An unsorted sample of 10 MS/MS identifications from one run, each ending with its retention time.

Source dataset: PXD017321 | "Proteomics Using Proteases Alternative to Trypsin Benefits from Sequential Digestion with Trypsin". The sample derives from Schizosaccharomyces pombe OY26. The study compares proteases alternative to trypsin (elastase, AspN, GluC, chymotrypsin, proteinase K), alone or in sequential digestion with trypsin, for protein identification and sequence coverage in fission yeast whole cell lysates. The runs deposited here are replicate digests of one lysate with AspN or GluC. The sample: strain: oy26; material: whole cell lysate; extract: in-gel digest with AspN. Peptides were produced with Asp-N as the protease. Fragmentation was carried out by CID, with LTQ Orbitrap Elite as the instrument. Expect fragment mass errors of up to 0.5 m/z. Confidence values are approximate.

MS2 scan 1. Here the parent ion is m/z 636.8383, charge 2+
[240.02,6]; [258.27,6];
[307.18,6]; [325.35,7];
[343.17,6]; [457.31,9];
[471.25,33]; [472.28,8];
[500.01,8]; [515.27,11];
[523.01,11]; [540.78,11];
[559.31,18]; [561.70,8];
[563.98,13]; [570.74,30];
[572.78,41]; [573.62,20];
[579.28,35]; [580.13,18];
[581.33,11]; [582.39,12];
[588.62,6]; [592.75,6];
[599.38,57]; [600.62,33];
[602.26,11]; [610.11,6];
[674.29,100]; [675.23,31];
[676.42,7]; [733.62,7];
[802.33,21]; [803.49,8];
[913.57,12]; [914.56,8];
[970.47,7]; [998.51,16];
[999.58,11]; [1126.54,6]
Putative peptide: DRWTDKPVQK 99%
Identified fragments:
  471.25 y4
  599.38 y5
  579.28 y9^2
  559.31 b4
  674.29 b5
  802.33 b6
  998.51 b8
  500.01 b8^2
  1126.54 b9
  563.98 b9^2
  258.27 y2-NH3
  582.39 y5-NH3
  970.47 a8
  472.28 y4 13C
  675.23 b5 13C
  803.49 b6 13C
  999.58 b8 13C
RT (min): 36.4

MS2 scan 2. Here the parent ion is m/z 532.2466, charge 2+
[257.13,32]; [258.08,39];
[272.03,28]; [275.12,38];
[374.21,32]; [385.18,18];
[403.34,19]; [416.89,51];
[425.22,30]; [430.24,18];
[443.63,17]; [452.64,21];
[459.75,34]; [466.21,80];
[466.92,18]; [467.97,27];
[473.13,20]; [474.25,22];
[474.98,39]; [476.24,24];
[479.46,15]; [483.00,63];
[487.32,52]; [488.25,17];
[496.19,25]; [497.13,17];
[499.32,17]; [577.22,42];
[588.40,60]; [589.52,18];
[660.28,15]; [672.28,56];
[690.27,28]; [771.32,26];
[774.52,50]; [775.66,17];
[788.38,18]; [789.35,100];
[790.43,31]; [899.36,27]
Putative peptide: [Acetyl]-SC[Carbamidomethyl]WTLVQQ 99%
Identified fragments:
  275.12 y2
  374.21 y3
  487.32 y4
  588.40 y5
  774.52 y6
  476.24 b3
  577.22 b4
  690.27 b5
  789.35 b6
  257.13 y2-H2O
  272.03 b2-H2O
  672.28 b5-H2O
  771.32 b6-H2O
  899.36 b7-H2O
  488.25 y4 13C
  589.52 y5 13C
  775.66 y6 13C
  790.43 b6 13C
RT (min): 114.0

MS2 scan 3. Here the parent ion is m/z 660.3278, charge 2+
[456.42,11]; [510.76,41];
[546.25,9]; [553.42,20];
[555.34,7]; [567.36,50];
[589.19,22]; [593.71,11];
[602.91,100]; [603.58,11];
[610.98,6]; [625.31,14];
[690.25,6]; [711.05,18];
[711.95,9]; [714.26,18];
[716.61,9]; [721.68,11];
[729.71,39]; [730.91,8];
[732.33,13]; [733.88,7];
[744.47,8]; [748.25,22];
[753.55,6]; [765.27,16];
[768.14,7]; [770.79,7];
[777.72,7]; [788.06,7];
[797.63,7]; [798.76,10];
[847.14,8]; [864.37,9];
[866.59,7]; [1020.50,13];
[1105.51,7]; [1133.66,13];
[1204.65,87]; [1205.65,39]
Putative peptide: DEDYELVRLAP 90%; or EDDYELVRLAP 5%
The peaks leave doubt about the order of one residue pair.
Identified fragments for the leading candidate:
  456.42 y4
  555.34 y5
  797.63 y7
  1204.65 y10
  765.27 b6
  864.37 b7
  1020.50 b8
  510.76 b8^2
  1133.66 b9
  567.36 b9^2
  1105.51 a9
  602.91 y10^2 or b10^2
  1205.65 y10 13C
RT (min): 93.8

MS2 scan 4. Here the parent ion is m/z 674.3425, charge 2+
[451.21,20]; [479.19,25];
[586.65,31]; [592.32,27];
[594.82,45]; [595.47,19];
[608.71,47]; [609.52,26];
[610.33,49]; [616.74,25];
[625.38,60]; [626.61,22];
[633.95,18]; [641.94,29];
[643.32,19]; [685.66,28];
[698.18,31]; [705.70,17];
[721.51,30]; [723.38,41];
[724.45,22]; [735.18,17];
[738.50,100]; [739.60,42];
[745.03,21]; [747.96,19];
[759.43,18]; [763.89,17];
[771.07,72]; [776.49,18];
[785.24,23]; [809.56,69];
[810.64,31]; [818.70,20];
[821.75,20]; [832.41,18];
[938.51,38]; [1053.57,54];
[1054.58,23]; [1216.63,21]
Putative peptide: DKGPNLLAEDYL 99%
Identified fragments:
  610.33 y5
  723.38 y6
  625.38 b6
  738.50 b7
  809.56 b8
  938.51 b9
  1053.57 b10
  1216.63 b11
  592.32 y5-H2O
  721.51 b7-NH3
  724.45 y6 13C
  739.60 b7 13C
  810.64 b8 13C
  1054.58 b10 13C
RT (min): 95.5

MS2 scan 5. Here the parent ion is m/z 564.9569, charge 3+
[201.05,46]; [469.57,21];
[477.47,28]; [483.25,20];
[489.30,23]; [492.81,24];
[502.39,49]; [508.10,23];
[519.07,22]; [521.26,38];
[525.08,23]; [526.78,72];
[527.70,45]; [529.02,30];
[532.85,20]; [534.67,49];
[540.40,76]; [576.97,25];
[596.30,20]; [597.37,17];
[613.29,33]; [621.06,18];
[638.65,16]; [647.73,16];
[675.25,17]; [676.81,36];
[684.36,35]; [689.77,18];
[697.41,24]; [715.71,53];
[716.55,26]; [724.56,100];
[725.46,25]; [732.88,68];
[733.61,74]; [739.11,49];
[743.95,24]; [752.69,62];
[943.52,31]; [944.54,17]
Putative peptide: DIAFRILNHATNHNG 99%
Identified fragments:
  613.29 y6
  697.41 y12^2
  732.88 y13^2
  526.78 y14^3
  943.52 b8
  684.36 b12^2
  752.69 b13^2
  596.30 y6-NH3
  201.05 a2
  489.30 y9^2 or y13^3
  944.54 b8 13C
RT (min): 66.3

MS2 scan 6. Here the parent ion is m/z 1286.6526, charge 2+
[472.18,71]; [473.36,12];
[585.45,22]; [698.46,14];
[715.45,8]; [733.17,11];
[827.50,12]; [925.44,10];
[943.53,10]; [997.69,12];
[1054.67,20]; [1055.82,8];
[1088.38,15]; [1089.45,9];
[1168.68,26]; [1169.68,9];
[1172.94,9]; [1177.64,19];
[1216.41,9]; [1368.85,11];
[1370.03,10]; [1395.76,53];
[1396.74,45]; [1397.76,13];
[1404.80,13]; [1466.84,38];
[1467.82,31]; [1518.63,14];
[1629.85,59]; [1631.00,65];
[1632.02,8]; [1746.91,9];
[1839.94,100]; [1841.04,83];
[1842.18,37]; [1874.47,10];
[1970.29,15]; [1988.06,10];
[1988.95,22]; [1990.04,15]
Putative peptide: DLC[Carbamidomethyl]QSEPIYANLNGGLELLPDLK 99%
Identified fragments:
  472.18 y4
  585.45 y5
  698.46 y6
  827.50 y7
  997.69 y9
  1054.67 y10
  1168.68 y11
  1395.76 y13
  1466.84 y14
  1629.85 y15
  1839.94 y17
  1172.94 y21^2
  733.17 b6
  943.53 b8
  1177.64 b10
  1404.80 b12
  1518.63 b13
  1988.06 b18
  715.45 b6-H2O
  925.44 b8-H2O
  1088.38 b9-H2O
  473.36 y4 13C
  1055.82 y10 13C
  1169.68 y11 13C
  1396.74 y13 13C
  1467.82 y14 13C
  1631.00 y15 13C
  1841.04 y17 13C
RT (min): 120.6

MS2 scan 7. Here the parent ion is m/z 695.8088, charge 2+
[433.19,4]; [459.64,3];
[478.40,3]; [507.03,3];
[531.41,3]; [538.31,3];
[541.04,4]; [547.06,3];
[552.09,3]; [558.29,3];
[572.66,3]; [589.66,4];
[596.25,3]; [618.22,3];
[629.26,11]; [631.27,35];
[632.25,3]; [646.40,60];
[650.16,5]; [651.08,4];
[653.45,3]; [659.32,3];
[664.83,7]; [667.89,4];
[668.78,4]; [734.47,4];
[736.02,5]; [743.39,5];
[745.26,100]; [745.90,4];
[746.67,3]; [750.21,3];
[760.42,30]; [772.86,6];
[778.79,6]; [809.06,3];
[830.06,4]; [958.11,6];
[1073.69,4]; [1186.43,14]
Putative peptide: DMWNVNPTDLW 99%
Identified fragments:
  631.27 y5
  745.26 y6
  547.06 b4
  646.40 b5
  760.42 b6
  1186.43 b10
  629.26 b5-NH3
  743.39 b6-NH3
  618.22 a5
  632.25 y5 13C
RT (min): 131.6

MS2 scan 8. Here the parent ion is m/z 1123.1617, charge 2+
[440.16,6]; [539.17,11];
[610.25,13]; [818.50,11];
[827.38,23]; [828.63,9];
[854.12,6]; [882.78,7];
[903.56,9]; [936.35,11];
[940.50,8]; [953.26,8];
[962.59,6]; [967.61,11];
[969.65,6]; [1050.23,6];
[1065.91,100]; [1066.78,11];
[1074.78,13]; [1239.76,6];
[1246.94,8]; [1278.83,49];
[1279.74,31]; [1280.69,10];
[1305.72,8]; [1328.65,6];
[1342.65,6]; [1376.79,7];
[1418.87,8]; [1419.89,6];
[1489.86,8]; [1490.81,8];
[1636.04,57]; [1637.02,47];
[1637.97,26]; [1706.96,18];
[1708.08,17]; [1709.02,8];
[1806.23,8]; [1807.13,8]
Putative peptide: DPQVVAPFLPKLLPGLYHIK 99%
Identified fragments:
  827.38 y7
  940.50 y8
  1278.83 y11
  1636.04 y14
  818.50 y14^2
  1706.96 y15
  854.12 y15^2
  1806.23 y16
  903.56 y16^2
  953.26 y17^2
  1065.91 y19^2
  440.16 b4
  539.17 b5
  610.25 b6
  967.61 b9
  1305.72 b12
  1418.87 b13
  1050.23 b19^2
  1279.74 y11 13C
  1419.89 b13 13C
  1637.02 y14 13C
  1708.08 y15 13C
  1807.13 y16 13C
RT (min): 106.5

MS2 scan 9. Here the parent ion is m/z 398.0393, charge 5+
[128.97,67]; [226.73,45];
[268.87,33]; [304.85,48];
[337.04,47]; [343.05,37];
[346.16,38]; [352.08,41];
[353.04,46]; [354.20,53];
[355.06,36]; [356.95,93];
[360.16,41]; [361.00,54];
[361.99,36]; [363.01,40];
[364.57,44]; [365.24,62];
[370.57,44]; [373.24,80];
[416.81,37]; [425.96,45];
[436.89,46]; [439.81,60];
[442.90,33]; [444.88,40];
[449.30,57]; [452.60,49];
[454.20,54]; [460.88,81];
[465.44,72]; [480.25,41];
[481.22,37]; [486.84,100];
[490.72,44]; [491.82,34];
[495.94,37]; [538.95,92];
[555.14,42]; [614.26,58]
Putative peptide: DRAHKIMQKTYLKIIK 99%
Identified fragments:
  373.24 y3
  343.05 b3
  480.25 b4
  490.72 b8^2
  555.14 b9^2
  614.26 y5 or b15^3
RT (min): 49.0

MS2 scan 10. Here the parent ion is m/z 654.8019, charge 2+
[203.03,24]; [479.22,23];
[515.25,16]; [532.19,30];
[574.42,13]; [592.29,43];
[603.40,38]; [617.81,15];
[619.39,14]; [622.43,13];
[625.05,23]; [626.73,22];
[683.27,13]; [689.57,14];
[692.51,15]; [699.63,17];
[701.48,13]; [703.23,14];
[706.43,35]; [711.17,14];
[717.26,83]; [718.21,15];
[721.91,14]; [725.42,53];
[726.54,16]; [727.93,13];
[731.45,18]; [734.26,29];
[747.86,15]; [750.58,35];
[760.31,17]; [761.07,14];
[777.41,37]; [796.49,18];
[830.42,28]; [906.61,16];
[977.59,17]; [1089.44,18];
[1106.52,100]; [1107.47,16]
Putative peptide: DSYLLNAEAEPS 99%
Identified fragments:
  532.19 y5
  603.40 y6
  717.26 y7
  830.42 y8
  1106.52 y10
  479.22 b4
  592.29 b5
  706.43 b6
  777.41 b7
  977.59 b9
  515.25 y5-NH3
  574.42 b5-H2O
  760.31 b7-NH3
  1089.44 b10-NH3
  203.03 y2 or b2
  718.21 y7 13C
  1107.47 y10 13C
RT (min): 87.1